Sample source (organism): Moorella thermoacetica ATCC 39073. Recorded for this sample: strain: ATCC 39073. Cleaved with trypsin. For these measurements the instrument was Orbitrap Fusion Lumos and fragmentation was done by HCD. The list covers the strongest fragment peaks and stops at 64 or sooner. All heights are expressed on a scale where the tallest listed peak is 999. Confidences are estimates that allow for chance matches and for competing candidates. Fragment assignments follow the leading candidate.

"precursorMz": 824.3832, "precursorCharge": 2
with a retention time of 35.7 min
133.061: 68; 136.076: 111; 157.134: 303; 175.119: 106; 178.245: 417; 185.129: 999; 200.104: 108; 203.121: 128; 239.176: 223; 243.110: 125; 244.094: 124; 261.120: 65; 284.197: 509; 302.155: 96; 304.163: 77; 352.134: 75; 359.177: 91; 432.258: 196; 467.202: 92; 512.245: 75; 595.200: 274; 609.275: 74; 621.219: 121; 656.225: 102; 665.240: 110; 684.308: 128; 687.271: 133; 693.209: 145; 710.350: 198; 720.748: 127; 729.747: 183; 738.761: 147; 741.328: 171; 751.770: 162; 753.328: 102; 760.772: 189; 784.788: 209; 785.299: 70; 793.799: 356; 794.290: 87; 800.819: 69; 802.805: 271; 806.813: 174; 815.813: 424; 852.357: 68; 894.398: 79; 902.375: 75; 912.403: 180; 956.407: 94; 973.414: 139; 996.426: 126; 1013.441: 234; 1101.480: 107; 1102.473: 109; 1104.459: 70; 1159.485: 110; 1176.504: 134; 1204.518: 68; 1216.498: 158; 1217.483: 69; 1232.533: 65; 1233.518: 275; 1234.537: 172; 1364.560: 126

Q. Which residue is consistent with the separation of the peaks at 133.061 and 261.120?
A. Peak-to-peak difference 128.059; matches glutamine (Q), residue mass 128.059.

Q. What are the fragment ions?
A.
133.06  y1 +N
261.12  y2 +Q
684.31  y6
741.33  y7 +G
1013.44  y10 +GSQ
1176.50  y11 +Y
1233.52  y12 +G
1364.56  y13 +M
185.13  b2 +IA
284.20  b3 +V
243.11  y2-H2O
244.09  y2-NH3
852.36  y8-NH3
1159.49  y11-NH3
1216.50  y12-NH3
157.13  a2
302.16  internal AVM
352.13  internal MGY
359.18  internal AVMG
136.08  immonium Y

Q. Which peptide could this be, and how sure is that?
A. IAVMGYGSQGHSQAQN
Posterior probability: 99%

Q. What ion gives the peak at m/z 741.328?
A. m/z 741.328, ion y7, the last 7 residues (GHSQAQN), charge 1+.

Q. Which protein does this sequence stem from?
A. Ketol-acid reductoisomerase (NADP(+)) (ilvC, Q2RIS6), residues 20 to 35; it is shared, with other genes numbering 2.

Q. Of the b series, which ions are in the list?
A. b2 and b3.